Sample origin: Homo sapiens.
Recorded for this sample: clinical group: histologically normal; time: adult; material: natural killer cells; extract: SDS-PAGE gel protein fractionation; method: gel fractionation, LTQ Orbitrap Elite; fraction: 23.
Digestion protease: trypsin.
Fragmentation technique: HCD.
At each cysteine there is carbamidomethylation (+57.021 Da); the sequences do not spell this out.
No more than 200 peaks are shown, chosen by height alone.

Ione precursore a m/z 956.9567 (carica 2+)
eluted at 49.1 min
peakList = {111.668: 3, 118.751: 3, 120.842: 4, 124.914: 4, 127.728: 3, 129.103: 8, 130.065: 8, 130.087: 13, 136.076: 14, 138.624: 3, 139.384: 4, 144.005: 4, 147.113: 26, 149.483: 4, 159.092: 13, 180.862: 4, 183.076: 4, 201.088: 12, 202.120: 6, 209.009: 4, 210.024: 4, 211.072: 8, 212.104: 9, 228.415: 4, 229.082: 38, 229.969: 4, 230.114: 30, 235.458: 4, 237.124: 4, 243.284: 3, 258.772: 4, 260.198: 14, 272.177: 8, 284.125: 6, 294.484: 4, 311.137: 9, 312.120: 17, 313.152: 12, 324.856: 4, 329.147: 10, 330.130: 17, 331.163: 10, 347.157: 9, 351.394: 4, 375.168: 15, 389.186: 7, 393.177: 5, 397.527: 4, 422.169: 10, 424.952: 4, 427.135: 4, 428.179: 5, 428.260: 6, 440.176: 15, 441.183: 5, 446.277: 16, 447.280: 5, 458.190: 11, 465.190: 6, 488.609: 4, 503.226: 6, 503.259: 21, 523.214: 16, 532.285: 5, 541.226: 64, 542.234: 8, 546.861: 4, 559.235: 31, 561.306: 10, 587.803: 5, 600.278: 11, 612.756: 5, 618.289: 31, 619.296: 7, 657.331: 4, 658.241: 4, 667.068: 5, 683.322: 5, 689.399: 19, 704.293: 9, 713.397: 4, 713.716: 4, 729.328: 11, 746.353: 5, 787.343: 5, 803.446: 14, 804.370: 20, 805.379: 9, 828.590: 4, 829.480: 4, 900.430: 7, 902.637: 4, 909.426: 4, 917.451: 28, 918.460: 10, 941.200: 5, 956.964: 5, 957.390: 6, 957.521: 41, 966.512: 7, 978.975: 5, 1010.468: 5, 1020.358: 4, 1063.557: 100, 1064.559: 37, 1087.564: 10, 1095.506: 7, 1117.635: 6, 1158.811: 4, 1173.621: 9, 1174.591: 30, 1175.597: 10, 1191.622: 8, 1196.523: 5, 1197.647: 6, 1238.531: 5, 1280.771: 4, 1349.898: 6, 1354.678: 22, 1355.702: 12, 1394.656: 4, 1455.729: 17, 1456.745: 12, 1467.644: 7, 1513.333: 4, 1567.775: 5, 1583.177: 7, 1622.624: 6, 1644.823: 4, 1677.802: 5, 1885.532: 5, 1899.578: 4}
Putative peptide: [+42.0106]-ADTQTYQPYNKDWIK
Certainty: high, 99%
Other contenders: none
Share of listed intensity explained: 63%; Bonds covered: 14 of 14; From protein: Enhancer of rudimentary homolog (ERH, P84090); Residues: 74-88; Organism: Homo sapiens; Observed mass: 1911.899 Da; Order taken from the database: none
Fragment ions: y1 at 147.11 | y2 at 260.20 | y3 at 446.28 | y4 at 561.31 | y5 at 689.40 | y6 at 803.45 | y7 at 966.51 | y8 at 1063.56 | y8(2+) at 532.29 | y9 at 1191.62 | y10 at 1354.68 | y11 at 1455.73 | y14(2+) at 900.43 | b2 at 229.08 | b3 at 330.13 | b4 at 458.19 | b5 at 559.24 | b12 at 1467.64 | y1-H2O at 129.10 | y1-NH3 at 130.09 | y9-H2O at 1173.62 | y9-NH3 at 1174.59 | y9-NH3(2+) at 587.80 | b2-H2O at 211.07 | b3-H2O at 312.12 | b4-H2O at 440.18 | b5-H2O at 541.23 | b6-H2O at 704.29 | a2 at 201.09 | p(2+) at 956.96 | TQ-CO internal at 202.12 | TQ-H2O internal at 212.10 | TQ internal at 230.11 | TQT-H2O internal at 313.15 | TQT internal at 331.16 | PYN internal at 375.17 | YQP internal at 389.19 | QTY internal at 393.18 | QPYN internal at 503.23 | PYNK internal at 503.26 | PYNKD internal at 618.29 | PYNKDW internal at 804.37 | imm. Y at 136.08 | imm. W at 159.09 | b4-H2O isotope at 441.18 | y3 isotope at 447.28 | b5-H2O isotope at 542.23 | PYNKD internal isotope at 619.30 | PYNKDW internal isotope at 805.38 | y8 isotope at 1064.56 | y9-NH3 isotope at 1175.60